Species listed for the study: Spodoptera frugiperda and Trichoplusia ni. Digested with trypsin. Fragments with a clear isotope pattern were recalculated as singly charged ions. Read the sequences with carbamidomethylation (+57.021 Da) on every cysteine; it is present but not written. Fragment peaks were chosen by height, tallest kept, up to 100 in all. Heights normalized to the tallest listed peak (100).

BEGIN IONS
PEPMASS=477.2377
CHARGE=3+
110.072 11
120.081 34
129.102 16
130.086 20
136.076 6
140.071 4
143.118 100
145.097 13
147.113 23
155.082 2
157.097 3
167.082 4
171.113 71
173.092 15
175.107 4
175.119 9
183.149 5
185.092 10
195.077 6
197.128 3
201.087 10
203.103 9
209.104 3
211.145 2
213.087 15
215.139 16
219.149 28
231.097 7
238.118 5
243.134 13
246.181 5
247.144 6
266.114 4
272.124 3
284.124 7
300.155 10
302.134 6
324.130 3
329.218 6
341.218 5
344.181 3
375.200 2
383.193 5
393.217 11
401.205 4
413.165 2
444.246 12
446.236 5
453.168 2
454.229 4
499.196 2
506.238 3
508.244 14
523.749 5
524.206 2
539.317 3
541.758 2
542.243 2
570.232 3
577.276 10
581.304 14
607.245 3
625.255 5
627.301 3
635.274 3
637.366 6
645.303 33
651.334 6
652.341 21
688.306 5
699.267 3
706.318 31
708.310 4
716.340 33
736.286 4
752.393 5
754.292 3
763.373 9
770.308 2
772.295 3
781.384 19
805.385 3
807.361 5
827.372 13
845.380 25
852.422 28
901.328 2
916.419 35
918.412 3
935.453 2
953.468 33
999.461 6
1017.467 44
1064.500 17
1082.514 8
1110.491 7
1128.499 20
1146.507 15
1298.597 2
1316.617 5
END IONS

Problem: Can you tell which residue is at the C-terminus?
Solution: K (lysine).

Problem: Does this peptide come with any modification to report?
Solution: Yes, the peptide is modified: oxidation on M11.

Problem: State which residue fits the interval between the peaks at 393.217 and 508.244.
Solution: Peak-to-peak difference 115.027; matches aspartate (D), residue mass 115.027.

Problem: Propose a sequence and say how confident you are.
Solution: IGLETAEAHDM[Oxidation]VK
Confidence: very strong

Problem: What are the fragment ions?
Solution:
  147.113 y1
  246.181 y2
  393.217 y3
  508.244 y4
  645.303 y5
  716.340 y6
  845.380 y7
  916.419 y8
  1017.467 y9
  1146.507 y10
  1316.617 y12
  171.113 b2
  129.102 y1-H2O
  130.086 y1-NH3
  329.218 y3-CH4SO
  444.246 y4-CH4SO
  581.304 y5-CH4SO
  652.341 y6-CH4SO
  781.384 y7-CH4SO
  827.372 y7-H2O
  852.422 y8-CH4SO
  953.468 y9-CH4SO
  999.461 y9-H2O
  1082.514 y10-CH4SO
  1128.499 y10-H2O
  1298.597 y12-H2O
  143.118 a2
  145.097 int(TA-CO)
  155.082 int(TA-H2O)
  173.092 int(TA)
  201.087 int(AE)
  203.103 int(ET-CO)
  209.104 int(AH)
  213.087 int(ET-H2O)
  215.139 int(LE-CO)
  231.097 int(ET)
  243.134 int(LE)
  272.124 int(AEA)
  284.124 int(ETA-H2O)
  300.155 int(GLE)
  302.134 int(ETA)
  324.130 int(AHD)
  344.181 int(LET)
  401.205 int(GLET)
  499.196 int(HDM[Oxidation]V)
  110.072 imm(H)

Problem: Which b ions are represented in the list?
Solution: b2.

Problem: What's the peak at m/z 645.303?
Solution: The m/z 645.303 peak is y5, meaning the last 5 residues (HDMVK), charge 1+.

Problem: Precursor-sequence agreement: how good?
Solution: Error -0.4 ppm vs. calculated m/z 477.2379.